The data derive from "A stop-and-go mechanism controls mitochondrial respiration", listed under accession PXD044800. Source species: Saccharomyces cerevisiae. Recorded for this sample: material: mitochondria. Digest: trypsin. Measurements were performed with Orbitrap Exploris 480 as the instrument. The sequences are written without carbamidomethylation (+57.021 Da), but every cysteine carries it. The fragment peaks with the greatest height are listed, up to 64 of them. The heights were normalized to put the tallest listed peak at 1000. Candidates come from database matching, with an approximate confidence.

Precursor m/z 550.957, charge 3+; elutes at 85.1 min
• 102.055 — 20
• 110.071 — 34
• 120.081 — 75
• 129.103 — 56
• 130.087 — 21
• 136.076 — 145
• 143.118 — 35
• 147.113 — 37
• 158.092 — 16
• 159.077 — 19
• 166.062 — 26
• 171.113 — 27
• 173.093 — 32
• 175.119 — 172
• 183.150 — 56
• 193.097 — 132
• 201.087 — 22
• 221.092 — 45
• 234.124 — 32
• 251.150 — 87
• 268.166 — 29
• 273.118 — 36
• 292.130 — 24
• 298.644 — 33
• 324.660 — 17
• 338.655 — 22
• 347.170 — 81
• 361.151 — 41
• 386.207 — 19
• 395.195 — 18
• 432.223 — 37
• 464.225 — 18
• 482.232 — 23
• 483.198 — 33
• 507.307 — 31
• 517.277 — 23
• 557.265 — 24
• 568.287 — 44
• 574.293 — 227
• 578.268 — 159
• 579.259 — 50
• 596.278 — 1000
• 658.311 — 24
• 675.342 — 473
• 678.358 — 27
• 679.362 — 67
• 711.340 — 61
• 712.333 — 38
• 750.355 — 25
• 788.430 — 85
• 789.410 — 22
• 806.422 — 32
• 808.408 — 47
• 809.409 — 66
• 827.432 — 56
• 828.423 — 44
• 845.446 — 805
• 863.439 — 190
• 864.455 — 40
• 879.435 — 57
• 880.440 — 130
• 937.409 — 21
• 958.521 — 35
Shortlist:
1) IHGSSNPLGITGNLDR: 0.99
Molecular formula: C69H115N23O24
Calculated monoisotopic mass: 1649.8485 Da
Share of listed intensity explained: 73%
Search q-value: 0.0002
Neutral mass: 1649.849 Da
Specificity: one end was not made by the enzyme
Order not shown by the fragments: I1-H2, G3-S5, N13-D15
Assignments:
H immonium: 110.071
int. LG-CO: 143.118
y_1-NH3: 158.092
int. TG: 159.077
int. LG: 171.113
y_1: 175.119
b_2: 251.150
int. PLG: 268.166
y_2-NH3: 273.118
b_6(2+): 298.644
b_7-NH3(2+): 338.655
b_7(2+): 347.170
y_3-NH3: 386.207
b_8-NH3(2+): 395.195
b_9(2+): 432.223
b_5-H2O: 464.225
b_5: 482.232
y_4: 517.277
y_5-NH3: 557.265
a_6: 568.287
y_5: 574.293
b_6-H2O: 578.268
b_6-NH3: 579.259
b_6: 596.278
y_6-NH3: 658.311
y_6: 675.342
y_7: 788.430
b_8: 806.422
y_8-H2O: 827.432
y_8-NH3: 828.423
y_8: 845.446
b_9: 863.439
y_9: 958.521